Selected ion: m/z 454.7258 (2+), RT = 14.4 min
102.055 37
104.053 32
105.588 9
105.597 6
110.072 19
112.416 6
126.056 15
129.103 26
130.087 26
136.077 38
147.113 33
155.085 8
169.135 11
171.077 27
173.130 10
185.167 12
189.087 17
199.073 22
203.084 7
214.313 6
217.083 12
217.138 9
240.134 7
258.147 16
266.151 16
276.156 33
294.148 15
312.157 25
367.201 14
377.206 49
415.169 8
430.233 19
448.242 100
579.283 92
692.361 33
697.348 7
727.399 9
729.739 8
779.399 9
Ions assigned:
mz,ion
448.24,y4
579.28,y5
377.21,y3
102.06,a1
147.11,y1
276.16,y2
692.36,y6
104.05,immonium M
129.10,y1-H2O
130.09,y1-NH3
312.16,b3-H2O
199.07,b2-H2O
430.23,y4-H2O
189.09,a2
258.15,y2-H2O
217.08,b2
779.40,y7
203.08,internal-MA
Peptide call: ESLMATEK
Reliability: firm
Runners-up: -
Formula: C37H65N9O15S
Theoretical neutral mass: 907.4321 Da
Precursor error: +5.5 ppm
Intensity explained: 69%
Cleavages seen: 7 of 7
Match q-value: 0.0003
Source protein: Cytochrome c oxidase subunit 13, mitochondrial (COX13, P32799)
Observed mass: 907.437 Da
Order not fixed by the main ion series: none

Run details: Species of origin: Saccharomyces cerevisiae. Enzyme: trypsin. The peptide ions were fragmented by HCD.